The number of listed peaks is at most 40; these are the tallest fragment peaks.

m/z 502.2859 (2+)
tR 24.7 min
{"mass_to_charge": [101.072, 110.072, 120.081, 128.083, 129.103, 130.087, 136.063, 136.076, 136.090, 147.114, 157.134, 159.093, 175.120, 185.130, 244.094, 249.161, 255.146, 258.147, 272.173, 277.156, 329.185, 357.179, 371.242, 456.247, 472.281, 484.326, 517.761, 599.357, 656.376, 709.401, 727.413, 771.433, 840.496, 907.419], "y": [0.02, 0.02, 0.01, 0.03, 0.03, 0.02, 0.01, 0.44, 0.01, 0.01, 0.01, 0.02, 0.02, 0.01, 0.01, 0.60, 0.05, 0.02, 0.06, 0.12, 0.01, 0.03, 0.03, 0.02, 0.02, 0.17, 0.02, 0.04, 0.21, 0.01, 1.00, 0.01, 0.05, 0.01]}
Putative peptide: YIAGDIVPR (99%)
Share of listed intensity explained: 91%
Bond coverage: 8 of 8
Specificity: one end was not made by the enzyme
Stretches of unproven order: none
Fragment ions: [(136.076, "imm(Y)"), (157.134, "int IA-CO"), (175.120, "y1+"), (185.130, "int IA"), (244.094, "int AGD"), (249.161, "a2+"), (255.146, "y2-NH3+"), (272.173, "y2+"), (277.156, "b2+"), (357.179, "int IAGD"), (371.242, "y3+"), (484.326, "y4+"), (599.357, "y5+"), (656.376, "y6+"), (709.401, "y7-H2O+"), (727.413, "y7+"), (840.496, "y8+")]

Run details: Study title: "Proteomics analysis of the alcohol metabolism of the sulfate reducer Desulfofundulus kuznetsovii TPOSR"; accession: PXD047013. The sample was taken from Desulfofundulus sp. TPOSR. Proteins were proteolysed with trypsin. The instrument was Orbitrap Exploris 480, and the fragmentation method was HCD.